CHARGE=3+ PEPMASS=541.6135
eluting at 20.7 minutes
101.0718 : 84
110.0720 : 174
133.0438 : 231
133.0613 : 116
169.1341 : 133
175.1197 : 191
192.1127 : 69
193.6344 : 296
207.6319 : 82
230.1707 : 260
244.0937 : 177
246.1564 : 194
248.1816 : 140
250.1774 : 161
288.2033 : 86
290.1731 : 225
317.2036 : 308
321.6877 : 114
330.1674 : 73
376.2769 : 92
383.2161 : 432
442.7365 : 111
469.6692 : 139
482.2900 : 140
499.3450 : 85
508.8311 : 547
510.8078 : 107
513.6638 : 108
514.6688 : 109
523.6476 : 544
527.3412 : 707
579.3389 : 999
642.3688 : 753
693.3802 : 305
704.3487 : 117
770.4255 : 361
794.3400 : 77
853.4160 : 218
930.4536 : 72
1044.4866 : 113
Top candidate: (tmt)-SPIDQC(cam)NPVHAR
Estimated probability: 0.99
Mods: a TMT 6/10/11-plex tag on the N-terminus and carbamidomethylation on C6
Formula: C65[13C]4H112N21[15N]O21S
Calculated mass: 1621.8198 Da
Intensity explained: 66%
From protein: Protein cornichon homolog 3 (Cnih3, Q6ZWS4)
Stretches of unproven order: P2-I3
Explained peaks:
mz,ion
101.0718,imm Q
110.0720,imm H
133.0438,imm C(cam)
175.1197,y1
192.1127,y3(2+)
230.1707,whole tag
244.0937,int DQ
246.1564,y2
290.1731,y5(2+)
317.2036,b1
383.2161,y3
482.2900,y4
499.3450,a3
527.3412,b3
579.3389,y5
642.3688,b4
693.3802,y6
770.4255,b5
853.4160,y7
930.4536,b6
1044.4866,b7

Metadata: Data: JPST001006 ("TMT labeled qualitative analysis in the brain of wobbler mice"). The sample was prepared from Mus musculus. Brain proteins digested, TMT-labelled, pooled, high-pH reversed-phase fractionated; LC-MS/MS on Q Exactive. The sample: material: brain; tmt mix: wobbler and wild type; fraction: 5. Enzymatic digestion was performed using trypsin. Note that the instrument was Q Exactive.